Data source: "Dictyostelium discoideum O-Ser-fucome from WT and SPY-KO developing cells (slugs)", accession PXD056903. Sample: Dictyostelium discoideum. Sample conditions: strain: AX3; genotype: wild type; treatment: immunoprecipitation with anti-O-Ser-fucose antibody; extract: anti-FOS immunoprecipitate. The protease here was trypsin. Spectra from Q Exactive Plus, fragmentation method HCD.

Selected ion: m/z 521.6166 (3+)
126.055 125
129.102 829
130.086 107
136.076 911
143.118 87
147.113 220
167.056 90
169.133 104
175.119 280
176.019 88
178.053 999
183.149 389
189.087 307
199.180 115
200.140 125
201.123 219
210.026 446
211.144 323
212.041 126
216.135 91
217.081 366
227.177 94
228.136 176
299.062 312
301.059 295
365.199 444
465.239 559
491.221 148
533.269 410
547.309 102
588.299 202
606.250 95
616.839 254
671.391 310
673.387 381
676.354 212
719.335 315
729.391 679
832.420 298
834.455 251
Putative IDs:
1. MKLNIAYPVNGSQK [90%]
Mods: none
Monoisotopic mass: 1561.8286 Da
Cleavages seen: 4 of 13
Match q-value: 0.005
Protein match: Small ribosomal subunit protein eS6 (rps6, Q54UU3)
Position in protein: 1-14
Order taken from the database: M1-A6, P8-V9, N10-Q13
Labelled peaks: Y immonium (136.08) | y1-H2O (129.10) | y7 (729.39) | y7(2+) (365.20) | y5 (533.27) | b6 (671.39) | b7 (834.46) | y1 (147.11) | y1-NH3 (130.09)